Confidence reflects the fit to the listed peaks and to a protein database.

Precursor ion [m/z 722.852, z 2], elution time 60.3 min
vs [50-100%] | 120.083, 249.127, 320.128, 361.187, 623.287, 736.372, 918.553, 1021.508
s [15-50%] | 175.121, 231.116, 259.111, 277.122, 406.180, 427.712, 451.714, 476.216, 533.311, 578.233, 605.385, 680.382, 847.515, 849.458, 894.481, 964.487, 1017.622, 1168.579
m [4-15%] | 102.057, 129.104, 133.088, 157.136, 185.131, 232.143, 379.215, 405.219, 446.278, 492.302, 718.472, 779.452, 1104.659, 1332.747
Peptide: EFFGDIIFDGER
P(correct): 0.99
PTMs: none | Explained intensity: 62% | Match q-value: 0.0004 | Protein: RNA-binding protein (CKN69_12105, A0A2R8A199) | Protein positions: 120-131 | Order not shown by the fragments: E1-F2, G10-E11
Assignments: 102.057 -> a1, 120.083 -> Imm-F, 175.121 -> y1, 249.127 -> a2, 259.111 -> b2-18, 277.122 -> b2, 320.128 -> int. FGD, 361.187 -> y3, 406.180 -> b3-18, 476.216 -> y4, 578.233 -> b5-18, 623.287 -> y5, 736.372 -> y6, 849.458 -> y7, 964.487 -> y8, 1021.508 -> y9, 1168.579 -> y10
Looks chimeric with: IGGNSVAEIIIFGR/2 at m/z 723.42, with 232.143 -> y2, 379.215 -> y3, 492.302 -> y4, 605.385 -> y5, 718.472 -> y6, 847.515 -> y7, 918.553 -> y8, 1017.622 -> y9, 1104.659 -> y10, 1332.747 -> y13

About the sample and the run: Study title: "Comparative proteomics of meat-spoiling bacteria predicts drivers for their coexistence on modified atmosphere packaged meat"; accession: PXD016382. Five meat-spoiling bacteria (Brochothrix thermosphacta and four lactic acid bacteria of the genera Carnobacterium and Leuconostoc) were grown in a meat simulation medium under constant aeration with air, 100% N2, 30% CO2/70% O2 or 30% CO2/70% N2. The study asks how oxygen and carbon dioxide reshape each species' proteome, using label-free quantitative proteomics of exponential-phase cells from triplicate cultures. Sample conditions: material: bacterial cells; medium: meat simulation medium; time: exponential growth phase. The protein sample was treated with trypsin for digestion. Run on Q Exactive HF-X, fragmented with HCD.